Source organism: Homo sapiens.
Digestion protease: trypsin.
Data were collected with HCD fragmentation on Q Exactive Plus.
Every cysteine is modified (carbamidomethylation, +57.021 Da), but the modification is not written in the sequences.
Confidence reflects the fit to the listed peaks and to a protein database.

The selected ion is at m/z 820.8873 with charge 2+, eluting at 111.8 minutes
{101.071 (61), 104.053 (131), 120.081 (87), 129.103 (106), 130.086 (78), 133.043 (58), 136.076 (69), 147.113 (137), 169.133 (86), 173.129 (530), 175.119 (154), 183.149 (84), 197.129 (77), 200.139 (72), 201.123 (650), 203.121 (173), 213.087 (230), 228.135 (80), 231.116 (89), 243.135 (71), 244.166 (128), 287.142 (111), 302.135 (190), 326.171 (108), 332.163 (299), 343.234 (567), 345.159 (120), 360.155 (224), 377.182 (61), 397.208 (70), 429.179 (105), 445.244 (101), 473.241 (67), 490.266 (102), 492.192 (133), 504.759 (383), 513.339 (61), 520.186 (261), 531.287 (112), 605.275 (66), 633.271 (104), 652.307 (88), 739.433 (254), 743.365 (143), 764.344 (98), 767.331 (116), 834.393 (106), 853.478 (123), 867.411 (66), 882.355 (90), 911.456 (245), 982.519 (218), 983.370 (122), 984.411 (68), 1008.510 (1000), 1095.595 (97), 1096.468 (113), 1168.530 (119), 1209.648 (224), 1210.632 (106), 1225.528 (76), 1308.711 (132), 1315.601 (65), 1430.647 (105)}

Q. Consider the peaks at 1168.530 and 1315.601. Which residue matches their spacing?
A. It works out to 147.071, which fits phenylalanine (F) (residue mass 147.068).

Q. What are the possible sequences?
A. IPDFCPPAPDQIDR
P(correct): 0.99
Also possible: nothing close

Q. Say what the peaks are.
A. y9 at 1008.510, y9 2+ at 504.759, internal PDFC at 520.186, y8 at 911.456, internal PDF at 360.155, y1 at 175.119, y6 at 743.365, y10 at 1168.530, y4 at 531.287, b3 at 326.171, y12 at 1430.647, b5 at 633.271, a4 at 445.244, y13 2+ at 764.344, Imm-F at 120.081, a2 at 183.149, b4 at 473.241, a5 at 605.275, y11 at 1315.601, Imm-Q at 101.071, Imm-C(cam) at 133.043
Probable second peptide in the scan: TVMVNIENPEGIPVK (2+), giving y1 at 147.113, b2 at 201.123, b3 at 332.163, y3 at 343.234, y5 at 513.339, y7 at 739.433, y8 at 853.478, y9 at 982.519, y11 at 1209.648, y12 at 1308.711